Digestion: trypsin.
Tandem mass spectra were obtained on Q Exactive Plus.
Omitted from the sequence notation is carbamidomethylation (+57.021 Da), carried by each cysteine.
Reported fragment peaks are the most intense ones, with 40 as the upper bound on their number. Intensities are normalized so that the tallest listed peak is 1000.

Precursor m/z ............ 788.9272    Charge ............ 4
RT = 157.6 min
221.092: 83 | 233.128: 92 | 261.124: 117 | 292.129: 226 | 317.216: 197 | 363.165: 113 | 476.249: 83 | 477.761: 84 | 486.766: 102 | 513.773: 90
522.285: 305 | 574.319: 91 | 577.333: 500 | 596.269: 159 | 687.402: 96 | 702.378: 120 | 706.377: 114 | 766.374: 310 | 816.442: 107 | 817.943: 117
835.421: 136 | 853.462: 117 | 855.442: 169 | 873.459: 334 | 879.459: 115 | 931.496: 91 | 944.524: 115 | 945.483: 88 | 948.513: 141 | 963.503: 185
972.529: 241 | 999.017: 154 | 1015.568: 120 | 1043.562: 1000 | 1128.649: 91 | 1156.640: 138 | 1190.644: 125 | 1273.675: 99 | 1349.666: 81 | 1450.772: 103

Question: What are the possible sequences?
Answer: NLQRPYTVAIAGYALALM(ox)NKLEEPYLGK
Chance of being right: 99%

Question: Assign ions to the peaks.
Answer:
221.092	internal-GY
233.128	internal-PY-CO
261.124	internal-PY
292.129	internal-AGY
317.216	y3
363.165	internal-AGYA
477.761	b8-H2O^2
486.766	b8^2
513.773	b9-NH3^2
522.285	b9^2
577.333	y5
706.377	y6
816.442	b15^2
817.943	y14^2
835.421	y7
853.462	y15^2
855.442	b7-H2O
873.459	b7
944.524	a8
948.513	y8
963.503	y17^2
972.529	b8
999.017	y18^2
1015.568	a9
1043.562	b9
1128.649	a10
1156.640	b10
1190.644	y10
1273.675	y11-CH4SO
1450.772	y12

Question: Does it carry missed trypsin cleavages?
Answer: Cleavage did not occur after K20; the total is 1.

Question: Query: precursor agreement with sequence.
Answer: Calc. m/z 788.9258, error +1.8 ppm.

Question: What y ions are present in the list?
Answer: y3, y5, y6, y7, y8, y10, y12, y14, y15, y17 and y18.